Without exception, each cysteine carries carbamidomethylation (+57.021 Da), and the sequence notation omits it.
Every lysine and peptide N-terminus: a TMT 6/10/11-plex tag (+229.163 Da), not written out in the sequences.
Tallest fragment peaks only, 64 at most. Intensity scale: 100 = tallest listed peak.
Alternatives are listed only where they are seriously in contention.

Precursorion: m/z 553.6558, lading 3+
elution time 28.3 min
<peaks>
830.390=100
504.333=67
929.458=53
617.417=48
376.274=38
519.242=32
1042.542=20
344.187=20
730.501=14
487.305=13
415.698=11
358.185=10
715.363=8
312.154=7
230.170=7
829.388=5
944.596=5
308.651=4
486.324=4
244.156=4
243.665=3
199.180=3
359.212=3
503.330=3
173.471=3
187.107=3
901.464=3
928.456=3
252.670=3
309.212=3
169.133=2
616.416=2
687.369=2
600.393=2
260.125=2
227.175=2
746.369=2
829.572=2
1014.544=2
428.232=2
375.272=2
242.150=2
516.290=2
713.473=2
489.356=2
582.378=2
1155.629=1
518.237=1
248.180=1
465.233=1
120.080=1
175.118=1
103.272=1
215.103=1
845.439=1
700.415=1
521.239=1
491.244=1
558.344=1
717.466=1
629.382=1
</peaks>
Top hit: ECPVDVLLQK
How sure: almost certain
Modifications: only the fixed ones | Chemical formula: C68[13C]8H129N15[15N]2O21S | Monoisotopic mass: 1657.9479 Da | Share of listed intensity explained: 83% | Cleavages seen: 8 of 9 | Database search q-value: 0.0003 | Protein match: Pentafunctional AROM polypeptide (CTHT_0008860, G0S061) | Species: Chaetomium thermophilum | Measured neutral mass: 1657.946 Da | Stretches of unproven order: P3-V4
Ion assignments:
<peaks>
830.390=100 b5
504.333=67 y2
929.458=53 b6
617.417=48 y3
376.274=38 y1
519.242=32 b2
1042.542=20 b7
344.187=20 none
730.501=14 y4
487.305=13 y2-NH3
415.698=11 none
358.185=10 none
715.363=8 b4
312.154=7 internal-PVD
230.170=7 tag ion
829.388=5 none
944.596=5 y6
308.651=4 none
486.324=4 y2-H2O
244.156=4 y2-NH3++
243.665=3 none
199.180=3 internal-LL-CO
359.212=3 b1
503.330=3 none
173.471=3 none
187.107=3 internal-VD-CO
901.464=3 a6
928.456=3 none
252.670=3 y2++
309.212=3 y3++
169.133=2 none
616.416=2 none
687.369=2 a4
600.393=2 y3-NH3
260.125=2 none
227.175=2 internal-LL
746.369=2 none
829.572=2 y5
1014.544=2 a7
428.232=2 none
375.272=2 none
242.150=2 internal-LQ
516.290=2 none
713.473=2 y4-NH3
489.356=2 none
582.378=2 none
1155.629=1 b8
518.237=1 none
248.180=1 none
465.233=1 none
120.080=1 none
175.118=1 none
103.272=1 none
215.103=1 internal-VD
845.439=1 none
700.415=1 none
521.239=1 none
491.244=1 a2
558.344=1 none
717.466=1 none
629.382=1 none
</peaks>

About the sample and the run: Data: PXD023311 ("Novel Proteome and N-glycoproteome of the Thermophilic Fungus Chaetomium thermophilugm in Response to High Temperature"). The sample analysed here came from Thermochaetoides thermophila. Sample conditions: strain: CGMCC 3.17990; material: mycelium; medium: CCM medium; time: 3 days growth; temperature: 30, 50 and 55 °C mixed in one TMT set; fraction: 1. Cleavage enzyme: trypsin. Instrument: Q Exactive Plus, HCD.